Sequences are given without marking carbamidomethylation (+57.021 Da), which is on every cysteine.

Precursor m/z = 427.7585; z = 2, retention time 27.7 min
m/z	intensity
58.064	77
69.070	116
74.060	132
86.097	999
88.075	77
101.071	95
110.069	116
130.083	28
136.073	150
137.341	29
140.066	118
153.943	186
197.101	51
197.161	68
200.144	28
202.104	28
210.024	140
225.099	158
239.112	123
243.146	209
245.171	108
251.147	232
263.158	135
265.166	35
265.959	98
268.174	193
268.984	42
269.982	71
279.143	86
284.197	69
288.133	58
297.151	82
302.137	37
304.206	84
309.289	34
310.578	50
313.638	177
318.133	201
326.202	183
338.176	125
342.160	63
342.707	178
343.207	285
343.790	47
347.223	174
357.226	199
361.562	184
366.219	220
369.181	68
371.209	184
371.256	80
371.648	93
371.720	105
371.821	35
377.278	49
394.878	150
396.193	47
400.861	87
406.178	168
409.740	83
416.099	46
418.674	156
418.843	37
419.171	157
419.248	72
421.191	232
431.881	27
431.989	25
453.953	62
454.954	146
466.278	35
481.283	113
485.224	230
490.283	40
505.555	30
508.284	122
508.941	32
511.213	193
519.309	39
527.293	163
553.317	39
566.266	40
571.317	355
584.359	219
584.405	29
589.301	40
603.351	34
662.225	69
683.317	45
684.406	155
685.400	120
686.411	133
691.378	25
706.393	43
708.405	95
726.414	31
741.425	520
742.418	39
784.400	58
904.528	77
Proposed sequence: LGISHLSK, very likely
Modified residues: none | Calculated monoisotopic mass: 853.5022 Da | Precursor mass error: +0.3 ppm | Source protein: DUF4872 domain-containing protein (HFX_6060, I3RAC7) | Organism: Haloferax mediterranei | Neutral mass: 853.502 Da | Order not shown by the fragments: S4-H5, L6-S7
Assignments: 86.10 imm(L/I), 110.07 imm(H), 284.20 b3, 342.71 y6^2+, 347.22 y3, 371.21 y7^2+, 419.25 precursor-NH3^2+, 466.28 y4-H2O, 490.28 b5-H2O, 508.28 b5, 553.32 y5-H2O, 571.32 y5, 603.35 b6-H2O, 684.41 y6, 708.41 b7, 741.43 y7

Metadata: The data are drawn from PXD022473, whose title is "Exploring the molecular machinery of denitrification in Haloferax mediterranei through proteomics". The sample is from Haloferax mediterranei ATCC 33500. The sample: strain: R-4 (ATCC 33500); material: membrane fraction (detergent micelles); genotype: wild type; treatment: anaerobic with 50 mM nitrate (denitrifying); time: 6 days anaerobic incubation; medium: 20% salt water with 0.5% yeast extract; extract: Triton X-100 solubilised membrane proteins; method: reversed-phase peptide LC, positive ESI QTOF, Auto MS/MS. Proteins were subjected to digestion with trypsin. Which fragmentation method? CID.